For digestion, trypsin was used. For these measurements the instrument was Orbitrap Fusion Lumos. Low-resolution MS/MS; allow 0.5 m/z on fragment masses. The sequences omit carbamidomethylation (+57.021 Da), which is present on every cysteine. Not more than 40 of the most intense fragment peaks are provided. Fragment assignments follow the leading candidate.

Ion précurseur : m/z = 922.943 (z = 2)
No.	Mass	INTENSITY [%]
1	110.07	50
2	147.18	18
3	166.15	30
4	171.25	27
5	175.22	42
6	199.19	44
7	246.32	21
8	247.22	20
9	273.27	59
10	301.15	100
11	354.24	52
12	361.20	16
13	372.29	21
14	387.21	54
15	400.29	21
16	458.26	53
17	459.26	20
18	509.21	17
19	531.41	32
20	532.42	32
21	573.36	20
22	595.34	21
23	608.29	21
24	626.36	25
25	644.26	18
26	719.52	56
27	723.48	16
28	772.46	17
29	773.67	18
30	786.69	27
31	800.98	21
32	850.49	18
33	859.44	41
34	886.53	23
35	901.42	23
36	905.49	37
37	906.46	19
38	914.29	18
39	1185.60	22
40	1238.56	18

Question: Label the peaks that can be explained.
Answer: 175.22 y1; 387.21 y3; 458.26 y4; 573.36 y5; 644.26 y6; 772.46 y7; 901.42 y8; 1185.60 y11; 199.19 b2; 532.42 b5; 626.36 y6-H2O; 171.25 a2; 914.29 prec-H2O++; 459.26 y4 isotope

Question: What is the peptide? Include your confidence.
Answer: VVVM(ox)SQGNIEQADAPDR
Confidence: confident, 99%
Other possibilities: none

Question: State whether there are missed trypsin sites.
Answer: Zero.